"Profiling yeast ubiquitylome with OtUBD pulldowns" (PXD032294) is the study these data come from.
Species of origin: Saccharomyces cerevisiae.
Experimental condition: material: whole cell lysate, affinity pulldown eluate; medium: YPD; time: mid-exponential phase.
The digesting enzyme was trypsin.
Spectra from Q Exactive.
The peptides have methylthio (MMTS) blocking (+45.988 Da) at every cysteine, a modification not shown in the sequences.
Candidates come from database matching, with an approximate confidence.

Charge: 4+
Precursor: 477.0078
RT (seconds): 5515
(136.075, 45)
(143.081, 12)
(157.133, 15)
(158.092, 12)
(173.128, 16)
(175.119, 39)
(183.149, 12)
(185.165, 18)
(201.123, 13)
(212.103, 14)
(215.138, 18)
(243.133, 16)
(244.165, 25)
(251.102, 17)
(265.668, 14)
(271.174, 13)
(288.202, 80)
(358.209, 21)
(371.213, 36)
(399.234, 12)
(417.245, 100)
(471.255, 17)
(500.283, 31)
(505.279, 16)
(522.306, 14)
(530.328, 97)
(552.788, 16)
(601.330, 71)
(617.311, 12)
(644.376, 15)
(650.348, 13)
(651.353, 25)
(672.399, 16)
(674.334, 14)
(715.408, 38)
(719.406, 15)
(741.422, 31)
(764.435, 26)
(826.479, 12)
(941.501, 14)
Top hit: RITETPKDYEAAIELR
Probability: 99%
Mods: none
Molecular formula: C83H137N23O28
Calculated mass: 1904.0003 Da
Precursor mass error: +0.9 ppm
Explained intensity: 62%
Source protein: Hydroxymethylglutaryl-CoA synthase (ERG13, P54839)
Position in protein: 436-451
Peaks accounted for:
imm(Y) 136.075
internal AA 143.081
y1-NH3+ 158.092
y1+ 175.119
internal IT 215.138
internal IE 243.133
y4++ 265.668
y2-NH3+ 271.174
y2+ 288.202
y3-H2O+ 399.234
y3+ 417.245
b8++ 471.255
b4+ 500.283
y4+ 530.328
b9++ 552.788
b5+ 601.330
b10++ 617.311
y6+ 672.399
b7+ 826.479
b8+ 941.501